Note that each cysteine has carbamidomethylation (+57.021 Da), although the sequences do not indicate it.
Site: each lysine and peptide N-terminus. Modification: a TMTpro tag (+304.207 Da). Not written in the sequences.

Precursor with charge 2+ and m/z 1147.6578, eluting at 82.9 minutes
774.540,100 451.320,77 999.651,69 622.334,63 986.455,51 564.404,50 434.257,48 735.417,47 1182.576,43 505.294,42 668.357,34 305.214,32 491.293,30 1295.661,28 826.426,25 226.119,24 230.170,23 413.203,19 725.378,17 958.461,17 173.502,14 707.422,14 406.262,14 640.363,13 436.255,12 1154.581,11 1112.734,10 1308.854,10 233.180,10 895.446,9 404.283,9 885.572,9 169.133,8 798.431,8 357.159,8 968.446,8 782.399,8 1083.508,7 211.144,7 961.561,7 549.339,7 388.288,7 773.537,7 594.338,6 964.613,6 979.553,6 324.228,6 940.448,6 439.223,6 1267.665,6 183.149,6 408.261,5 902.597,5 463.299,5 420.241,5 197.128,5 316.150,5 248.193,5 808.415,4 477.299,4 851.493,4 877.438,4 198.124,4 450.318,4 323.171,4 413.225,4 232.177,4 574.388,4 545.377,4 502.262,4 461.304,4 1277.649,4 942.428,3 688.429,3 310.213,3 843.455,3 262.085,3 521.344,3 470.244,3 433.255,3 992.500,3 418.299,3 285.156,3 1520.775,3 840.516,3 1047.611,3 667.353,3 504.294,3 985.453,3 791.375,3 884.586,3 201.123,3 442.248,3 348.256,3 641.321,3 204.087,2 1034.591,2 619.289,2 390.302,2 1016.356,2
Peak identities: y1 451.32, y2 564.40, y4 774.54, y5 902.60, y6 999.65, y7 1112.73, y9 1308.85, b1 434.26, b2 505.29, b3 668.36, b4 725.38, b5 826.43, b6 986.46, b7 1083.51, b8 1182.58, b9 1295.66, b11 1520.78, y5-NH3 885.57, b5-H2O 808.42, b6-H2O 968.45, b9-H2O 1277.65, a1 406.26, a2 477.30, a3 640.36, a5 798.43, a6 958.46, a8 1154.58, a9 1267.67, internal PV-CO 169.13, internal LP-CO 183.15, internal PV 197.13, internal PQ-CO 198.12, internal LP 211.14, internal PQ 226.12, internal TC 262.09, internal PVL 310.21, internal PQP 323.17, internal PIL 324.23, internal CPV 357.16, internal LPQP 436.26, internal CPVL 470.24, internal PQPIL 549.34, whole tag 305.21
Proposed sequence: EAYGTCPVLPQPILK
ID confidence: high, 99%
Monoisotopic mass: 2293.3001 Da
Precursor error: +0.4 ppm
Explained intensity: 67%
Cleavages seen: 13 of 14
Protein match: non-specific serine/threonine protein kinase (Araf, A6JZR2)
Position in protein: 18-32
Measured neutral mass: 2293.301 Da

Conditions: Origin (species): Rattus norvegicus. Sample details: material: whole brain. Enzymatic digestion was performed using trypsin. The measurements used Orbitrap Fusion as the mass spectrometer and HCD for fragmentation.